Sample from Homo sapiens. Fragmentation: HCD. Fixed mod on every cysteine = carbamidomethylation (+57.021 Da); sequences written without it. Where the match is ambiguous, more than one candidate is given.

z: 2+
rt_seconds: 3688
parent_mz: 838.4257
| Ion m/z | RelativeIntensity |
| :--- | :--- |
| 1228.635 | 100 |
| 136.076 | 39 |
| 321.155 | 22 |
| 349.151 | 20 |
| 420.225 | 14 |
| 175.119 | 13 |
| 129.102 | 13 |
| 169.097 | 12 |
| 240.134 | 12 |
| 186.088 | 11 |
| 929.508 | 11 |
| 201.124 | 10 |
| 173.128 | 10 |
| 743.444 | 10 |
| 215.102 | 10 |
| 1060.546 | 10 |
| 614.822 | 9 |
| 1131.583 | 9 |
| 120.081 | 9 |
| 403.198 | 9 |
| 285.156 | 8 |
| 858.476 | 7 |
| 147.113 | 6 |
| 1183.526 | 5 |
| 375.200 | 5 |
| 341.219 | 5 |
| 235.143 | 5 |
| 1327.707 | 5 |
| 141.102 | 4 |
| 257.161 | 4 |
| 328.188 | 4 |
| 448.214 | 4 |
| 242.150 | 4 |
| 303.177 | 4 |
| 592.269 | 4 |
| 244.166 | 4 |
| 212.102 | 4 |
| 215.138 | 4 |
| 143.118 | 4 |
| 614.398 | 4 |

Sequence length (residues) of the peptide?
It contains 16 residues.

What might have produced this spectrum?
{"GGAYVPAMADENIIVR": 0.99}

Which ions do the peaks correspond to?
136.076 [imm Y]; 141.102 [internal-PA-CO]; 169.097 [internal-PA]; 175.119 [y1]; 186.088 [b3]; 257.161 [y2-NH3]; 321.155 [a4]; 341.219 [internal-NII]; 349.151 [b4]; 614.398 [y5]; 614.822 [y11 2+]; 743.444 [y6]; 858.476 [y7]; 929.508 [y8]; 1060.546 [y9]; 1131.583 [y10]; 1228.635 [y11]; 1327.707 [y12]

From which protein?
Methylcrotonoyl-CoA carboxylase beta chain, mitochondrial (MCCC2, Q9HCC0), residues 219 to 234.

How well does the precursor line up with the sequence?
Against the calculated m/z of 838.4272, the error is -1.8 ppm.

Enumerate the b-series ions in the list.
b3 and b4.

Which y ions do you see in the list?
y1, y5, y6, y7, y8, y9, y10, y11 and y12.